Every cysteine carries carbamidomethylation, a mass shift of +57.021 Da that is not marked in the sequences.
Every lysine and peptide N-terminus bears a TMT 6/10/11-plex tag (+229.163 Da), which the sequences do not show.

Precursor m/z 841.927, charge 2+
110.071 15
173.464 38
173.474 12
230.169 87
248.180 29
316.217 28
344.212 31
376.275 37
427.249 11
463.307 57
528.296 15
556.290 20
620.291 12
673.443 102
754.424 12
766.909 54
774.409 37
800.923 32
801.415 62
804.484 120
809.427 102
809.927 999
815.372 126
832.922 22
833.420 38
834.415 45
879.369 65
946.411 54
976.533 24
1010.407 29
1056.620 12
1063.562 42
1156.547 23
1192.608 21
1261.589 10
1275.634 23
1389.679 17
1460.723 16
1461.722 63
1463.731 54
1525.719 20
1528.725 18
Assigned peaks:
376.275: y1 +K
463.307: y2 +S
673.443: y4 +PI
804.484: y5 +M
976.533: y7 +GD
1063.562: y8 +S
1192.608: y9 +E
344.212: b1 +N
620.291: b3 +M[+15.9949]E
879.369: b6 +SGD
1010.407: b7 +M
1275.634: y10-CH4SO
427.249: b2-CH4SO
556.290: b3-CH4SO
815.372: b6-CH4SO
946.411: b7-CH4SO
1156.547: b9-CH4SO
316.217: a1
809.927: parent-CH4SO++
832.922: parent-H2O++
833.420: parent-NH3++
230.169: cleaved tag
Assignment: NM[+15.9949]ESGDMPISK (0.99)
Molecular formula: C64[13C]8H121N15[15N]2O24S2
Calculated monoisotopic mass: 1681.8421 Da
Explained intensity: 75%
Source protein: 2-oxoglutarate dehydrogenase, mitochondrial (CTHT_0001270, G0RZ09)
Neutral mass: 1681.839 Da
Stretches of unproven order: G5-D6, P8-I9

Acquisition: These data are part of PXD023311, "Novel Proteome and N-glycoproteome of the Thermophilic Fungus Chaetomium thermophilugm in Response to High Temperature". Sample source (organism): Thermochaetoides thermophila. Conditions of this sample: strain: CGMCC 3.17990; material: mycelium; medium: CCM medium; time: 3 days growth; temperature: 30, 50 and 55 °C mixed in one TMT set; fraction: 10. Enzymatic digestion was performed using trypsin. Instrument = Q Exactive Plus; fragmentation = HCD.